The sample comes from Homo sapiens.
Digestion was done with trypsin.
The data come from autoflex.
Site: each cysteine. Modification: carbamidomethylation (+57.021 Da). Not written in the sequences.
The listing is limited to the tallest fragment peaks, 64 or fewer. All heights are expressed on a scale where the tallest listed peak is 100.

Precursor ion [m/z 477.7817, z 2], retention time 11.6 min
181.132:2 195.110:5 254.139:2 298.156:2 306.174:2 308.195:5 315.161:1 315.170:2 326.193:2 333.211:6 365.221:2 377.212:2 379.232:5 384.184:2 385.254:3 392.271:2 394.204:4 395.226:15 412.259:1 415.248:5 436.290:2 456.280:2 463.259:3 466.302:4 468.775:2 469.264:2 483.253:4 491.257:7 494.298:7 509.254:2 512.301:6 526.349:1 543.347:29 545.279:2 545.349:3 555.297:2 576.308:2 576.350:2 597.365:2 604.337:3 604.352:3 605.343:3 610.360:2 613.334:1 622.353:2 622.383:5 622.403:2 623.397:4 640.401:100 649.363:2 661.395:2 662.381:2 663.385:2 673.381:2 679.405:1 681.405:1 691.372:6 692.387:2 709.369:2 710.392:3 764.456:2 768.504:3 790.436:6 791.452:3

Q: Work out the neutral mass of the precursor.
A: Neutral mass: 953.549 Da; formula: (m/z − 1.00728) × 2.

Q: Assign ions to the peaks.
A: 333.211 y3, 543.347 y5, 640.401 y6, 768.504 y7, 622.353 b6, 622.383 y6-H2O, 394.204 b4-H2O, 491.257 b5-H2O, 691.372 b7-H2O, 790.436 b8-H2O, 468.775 prec-H2O++, 469.264 prec-NH3++, 195.110 int(PP), 308.195 int(PPI), 395.226 int(PPIS), 436.290 int(KPPI), 494.298 int(PPISV)

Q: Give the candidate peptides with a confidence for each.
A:
* EGKPPISVK (99%)